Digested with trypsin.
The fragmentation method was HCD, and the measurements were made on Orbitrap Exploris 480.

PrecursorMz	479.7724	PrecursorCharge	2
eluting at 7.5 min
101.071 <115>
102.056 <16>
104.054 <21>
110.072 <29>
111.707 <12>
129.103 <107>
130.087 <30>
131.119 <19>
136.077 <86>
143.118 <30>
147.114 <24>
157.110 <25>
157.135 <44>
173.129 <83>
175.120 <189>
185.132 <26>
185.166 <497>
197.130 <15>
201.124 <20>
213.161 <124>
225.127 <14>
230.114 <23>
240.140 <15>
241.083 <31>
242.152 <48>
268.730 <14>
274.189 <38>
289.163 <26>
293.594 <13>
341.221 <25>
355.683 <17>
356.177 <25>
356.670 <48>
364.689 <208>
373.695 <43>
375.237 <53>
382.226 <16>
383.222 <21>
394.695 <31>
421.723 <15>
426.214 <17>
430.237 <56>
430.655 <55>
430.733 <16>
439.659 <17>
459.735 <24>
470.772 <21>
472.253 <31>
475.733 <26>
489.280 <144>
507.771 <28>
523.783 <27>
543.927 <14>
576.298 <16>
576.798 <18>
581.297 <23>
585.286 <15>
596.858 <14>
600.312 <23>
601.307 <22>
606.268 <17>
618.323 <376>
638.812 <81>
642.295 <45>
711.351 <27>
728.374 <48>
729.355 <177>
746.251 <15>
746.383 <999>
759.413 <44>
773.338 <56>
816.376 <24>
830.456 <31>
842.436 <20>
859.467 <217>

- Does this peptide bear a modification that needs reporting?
  No modifications to list.

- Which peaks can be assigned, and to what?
  y1 175.12; y2 274.19; y3 375.24; y4 489.28; y5 618.32; y6 746.38; y6 2+ 373.70; y7 859.47; y7 2+ 430.24; b2 213.16; b3 341.22; y1-H2O 157.11; y4-NH3 472.25; y5-H2O 600.31; y6-H2O 728.37; y6-NH3 729.36; y6-H2O 2+ 364.69; y7-NH3 842.44; y7-NH3 2+ 421.72; a2 185.17; int(TV-CO) 173.13; int(TV) 201.12; int(LQ) 242.15; immonium Q 101.07; immonium E 102.06

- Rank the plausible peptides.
  VLQENTVR - 0.99

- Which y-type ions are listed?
  y1, y2, y3, y4, y5, y6 and y7.